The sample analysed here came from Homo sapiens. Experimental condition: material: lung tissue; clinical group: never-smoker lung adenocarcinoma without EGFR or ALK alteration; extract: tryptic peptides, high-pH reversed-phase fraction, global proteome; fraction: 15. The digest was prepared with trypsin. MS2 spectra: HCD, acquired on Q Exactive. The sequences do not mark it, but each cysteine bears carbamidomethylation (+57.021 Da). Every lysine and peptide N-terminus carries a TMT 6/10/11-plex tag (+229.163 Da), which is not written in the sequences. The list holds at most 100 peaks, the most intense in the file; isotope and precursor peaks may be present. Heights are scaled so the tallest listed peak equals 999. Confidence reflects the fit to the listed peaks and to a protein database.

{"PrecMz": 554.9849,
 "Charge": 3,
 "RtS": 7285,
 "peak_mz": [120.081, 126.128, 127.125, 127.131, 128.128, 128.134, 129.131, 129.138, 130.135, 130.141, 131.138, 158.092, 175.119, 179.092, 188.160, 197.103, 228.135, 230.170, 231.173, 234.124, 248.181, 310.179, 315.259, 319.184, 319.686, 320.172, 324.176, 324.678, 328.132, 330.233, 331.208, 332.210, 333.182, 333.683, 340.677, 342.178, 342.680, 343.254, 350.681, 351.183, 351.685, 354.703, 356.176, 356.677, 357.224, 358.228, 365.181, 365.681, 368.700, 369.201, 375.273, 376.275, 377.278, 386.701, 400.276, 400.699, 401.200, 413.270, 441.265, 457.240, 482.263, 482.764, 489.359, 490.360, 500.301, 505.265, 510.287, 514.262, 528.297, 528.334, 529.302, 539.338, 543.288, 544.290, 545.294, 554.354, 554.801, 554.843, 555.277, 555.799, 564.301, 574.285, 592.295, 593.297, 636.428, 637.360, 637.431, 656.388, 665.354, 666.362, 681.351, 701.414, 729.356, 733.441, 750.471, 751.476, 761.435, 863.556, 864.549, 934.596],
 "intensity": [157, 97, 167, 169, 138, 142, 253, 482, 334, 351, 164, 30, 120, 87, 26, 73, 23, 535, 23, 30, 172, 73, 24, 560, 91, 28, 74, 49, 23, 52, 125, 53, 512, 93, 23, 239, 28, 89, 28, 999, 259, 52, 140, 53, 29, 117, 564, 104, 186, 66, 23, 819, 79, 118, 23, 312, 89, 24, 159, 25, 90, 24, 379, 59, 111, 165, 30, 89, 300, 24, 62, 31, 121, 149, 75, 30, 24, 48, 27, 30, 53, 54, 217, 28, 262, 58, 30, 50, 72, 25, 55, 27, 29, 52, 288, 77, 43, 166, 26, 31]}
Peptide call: GAM(ox)SHALNFIK (prob. 99%)
Calculated monoisotopic mass: 1661.9329 Da | Backbone bonds with an ion: 9 of 10 | Protein match: Villin-1 (VIL1, P09327) | Residues the ladder does not order: G1-A2
Peak assignments: 120.08 [immonium F]; 126.13 [reporter]; 127.13 [reporter]; 127.13 [reporter]; 128.13 [reporter]; 128.13 [reporter]; 129.13 [reporter]; 129.14 [reporter]; 130.14 [reporter]; 130.14 [reporter]; 131.14 [reporter]; 230.17 [intact tag]; 231.17 [intact tag 13C]; 330.23 [a(2)]; 356.18 [b(5)-H2O^2]; 356.68 [b(5)-H2O^2 13C]; 358.23 [b(2)]; 365.18 [b(5)^2]; 365.68 [b(5)^2 13C]; 376.28 [y(1)]; 377.28 [y(1) 13C]; 400.70 [b(6)^2]; 401.20 [b(6)^2 13C]; 441.27 [b(3)-CH4SO]; 457.24 [b(7)^2]; 489.36 [y(2)]; 490.36 [y(2) 13C]; 505.27 [b(3)]; 514.26 [b(8)^2]; 528.30 [b(4)-CH4SO]; 529.30 [b(4)-CH4SO 13C]; 564.30 [a(4)]; 574.29 [b(4)-H2O]; 592.30 [b(4)]; 593.30 [b(4) 13C]; 636.43 [y(3)]; 637.43 [y(3) 13C]; 665.35 [b(5)-CH4SO]; 666.36 [b(5)-CH4SO 13C]; 729.36 [b(5)]; 733.44 [y(4)-NH3]; 750.47 [y(4)]; 751.48 [y(4) 13C]; 863.56 [y(5)]; 934.60 [y(6)]